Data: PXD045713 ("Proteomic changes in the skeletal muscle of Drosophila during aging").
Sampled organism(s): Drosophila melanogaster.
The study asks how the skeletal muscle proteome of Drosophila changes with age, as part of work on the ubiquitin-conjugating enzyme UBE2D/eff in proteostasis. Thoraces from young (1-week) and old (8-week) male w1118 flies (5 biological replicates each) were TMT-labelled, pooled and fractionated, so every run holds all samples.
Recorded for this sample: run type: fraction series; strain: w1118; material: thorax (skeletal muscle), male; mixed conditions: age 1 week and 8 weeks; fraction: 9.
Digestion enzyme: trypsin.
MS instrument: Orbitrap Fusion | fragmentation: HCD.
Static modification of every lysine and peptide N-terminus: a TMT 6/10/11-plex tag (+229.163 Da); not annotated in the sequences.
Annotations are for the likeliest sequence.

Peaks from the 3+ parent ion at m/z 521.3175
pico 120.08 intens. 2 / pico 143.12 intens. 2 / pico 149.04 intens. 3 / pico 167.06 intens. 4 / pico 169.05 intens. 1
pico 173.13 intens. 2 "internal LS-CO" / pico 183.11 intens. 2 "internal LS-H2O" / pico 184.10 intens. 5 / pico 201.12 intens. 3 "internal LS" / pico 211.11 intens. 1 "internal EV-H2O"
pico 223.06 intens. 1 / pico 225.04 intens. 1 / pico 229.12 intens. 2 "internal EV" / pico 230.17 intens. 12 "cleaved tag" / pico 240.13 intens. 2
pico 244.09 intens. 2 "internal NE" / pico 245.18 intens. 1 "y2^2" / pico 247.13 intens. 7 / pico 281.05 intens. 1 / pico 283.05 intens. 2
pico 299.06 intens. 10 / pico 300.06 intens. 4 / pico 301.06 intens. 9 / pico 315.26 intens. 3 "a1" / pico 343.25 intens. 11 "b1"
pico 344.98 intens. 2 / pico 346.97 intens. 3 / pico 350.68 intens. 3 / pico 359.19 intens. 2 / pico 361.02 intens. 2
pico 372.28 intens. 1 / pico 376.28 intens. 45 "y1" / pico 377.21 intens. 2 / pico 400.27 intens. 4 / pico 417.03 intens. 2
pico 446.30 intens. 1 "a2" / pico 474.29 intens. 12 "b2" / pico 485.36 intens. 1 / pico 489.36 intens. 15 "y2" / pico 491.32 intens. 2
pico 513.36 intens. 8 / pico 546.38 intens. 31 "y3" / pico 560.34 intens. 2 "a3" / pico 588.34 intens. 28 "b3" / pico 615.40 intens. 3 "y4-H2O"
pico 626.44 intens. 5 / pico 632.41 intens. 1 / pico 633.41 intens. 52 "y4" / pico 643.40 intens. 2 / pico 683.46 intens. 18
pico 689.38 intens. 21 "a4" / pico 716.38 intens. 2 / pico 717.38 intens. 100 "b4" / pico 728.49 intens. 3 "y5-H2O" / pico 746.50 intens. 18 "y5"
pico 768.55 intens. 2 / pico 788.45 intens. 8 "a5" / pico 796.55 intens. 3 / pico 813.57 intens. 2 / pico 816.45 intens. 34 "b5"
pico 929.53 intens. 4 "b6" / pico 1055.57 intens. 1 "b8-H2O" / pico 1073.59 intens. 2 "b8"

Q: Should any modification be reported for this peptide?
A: No reportable modification.

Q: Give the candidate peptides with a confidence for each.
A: LMNEVLSGIK
Certainty: 0.99
Not ruled out: none found